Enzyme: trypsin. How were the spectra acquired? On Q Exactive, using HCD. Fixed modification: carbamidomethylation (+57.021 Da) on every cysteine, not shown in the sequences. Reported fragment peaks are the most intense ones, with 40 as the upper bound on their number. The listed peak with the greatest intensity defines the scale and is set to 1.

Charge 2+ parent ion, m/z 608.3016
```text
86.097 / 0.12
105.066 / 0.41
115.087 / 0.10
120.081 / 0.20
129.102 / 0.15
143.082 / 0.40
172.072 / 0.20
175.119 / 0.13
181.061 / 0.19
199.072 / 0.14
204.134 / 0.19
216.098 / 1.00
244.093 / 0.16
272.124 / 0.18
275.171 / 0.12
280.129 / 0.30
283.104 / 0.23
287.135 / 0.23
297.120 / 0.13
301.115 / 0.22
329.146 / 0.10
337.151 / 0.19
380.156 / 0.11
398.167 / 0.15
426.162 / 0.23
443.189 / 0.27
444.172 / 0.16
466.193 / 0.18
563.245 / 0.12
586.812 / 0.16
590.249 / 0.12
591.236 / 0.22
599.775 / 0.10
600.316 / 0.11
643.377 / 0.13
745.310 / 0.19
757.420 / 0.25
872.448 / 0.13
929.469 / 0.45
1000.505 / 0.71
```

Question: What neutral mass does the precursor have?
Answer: Neutral mass: 1214.589 Da; formula: (m/z − 1.00728) × 2.

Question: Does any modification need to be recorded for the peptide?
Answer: Modifications to report: none.

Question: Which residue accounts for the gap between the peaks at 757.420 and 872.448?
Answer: The separation is 115.028, consistent with aspartate (D) at residue mass 115.027.

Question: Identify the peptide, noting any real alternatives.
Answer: SQAGDGGPASLAGK
P(correct): 0.99
Alternatives: none in contention

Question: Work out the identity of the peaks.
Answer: 86.097 = imm(L/I); 129.102 = y1-H2O; 199.072 = b2-NH3; 204.134 = y2; 216.098 = b2; 244.093 = int. AGD; 275.171 = y3; 287.135 = b3; 301.115 = int. AGDG; 643.377 = y7; 757.420 = y9; 872.448 = y10; 929.469 = y11; 1000.505 = y12

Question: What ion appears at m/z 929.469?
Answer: That peak, m/z 929.469, is y11: the last 11 residues (GDGGPASLAGK), charge 1+.

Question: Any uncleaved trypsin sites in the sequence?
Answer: Zero missed sites.

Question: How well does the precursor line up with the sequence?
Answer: The calculated m/z is 608.3018, so the error is -0.4 ppm.